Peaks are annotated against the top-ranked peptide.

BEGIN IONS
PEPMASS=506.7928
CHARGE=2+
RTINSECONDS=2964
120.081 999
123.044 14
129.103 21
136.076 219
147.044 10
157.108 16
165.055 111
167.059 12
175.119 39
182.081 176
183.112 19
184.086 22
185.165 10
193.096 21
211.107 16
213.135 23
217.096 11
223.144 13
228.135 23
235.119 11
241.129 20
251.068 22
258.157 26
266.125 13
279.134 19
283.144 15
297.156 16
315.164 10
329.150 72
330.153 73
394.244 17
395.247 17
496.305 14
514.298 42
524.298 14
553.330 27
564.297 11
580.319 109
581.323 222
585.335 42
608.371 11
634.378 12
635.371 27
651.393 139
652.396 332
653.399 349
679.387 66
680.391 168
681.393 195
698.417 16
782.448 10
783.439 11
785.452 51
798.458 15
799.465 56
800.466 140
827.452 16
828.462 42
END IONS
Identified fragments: y1 +R 175.119, y4 +PLE 514.298, y5 +A 585.335, y6 +L 698.417, y7 +S 785.452, b2 +LN 228.135, b3 +S 315.164, y1-H2O 157.108, y6-NH3 681.393, b2-NH3 211.107, b3-H2O 297.156
Proposed sequence: LNSLAPLER
P(correct): 90%
Other possibilities: n/a
Precursor mass error: -0.2 ppm | Matched intensity: 11% | Backbone bonds with an ion: 5 of 8 | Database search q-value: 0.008 | Protein match: AP-3 complex subunit beta-1 (PTSG_10835, F2URI3) | Order taken from the database: L1-N2, P6-E8

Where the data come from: Photoaffinity probe (7.5 µM) labelling with UV crosslinking, then click chemistry to biotin-TAMRA. Streptavidin enrichment with on-bead trypsin/Lys-C digestion, or in-gel digestion. Nano-LC on a 50 cm C18 column, DDA on Q Exactive Plus/HF. Digestion: trypsin.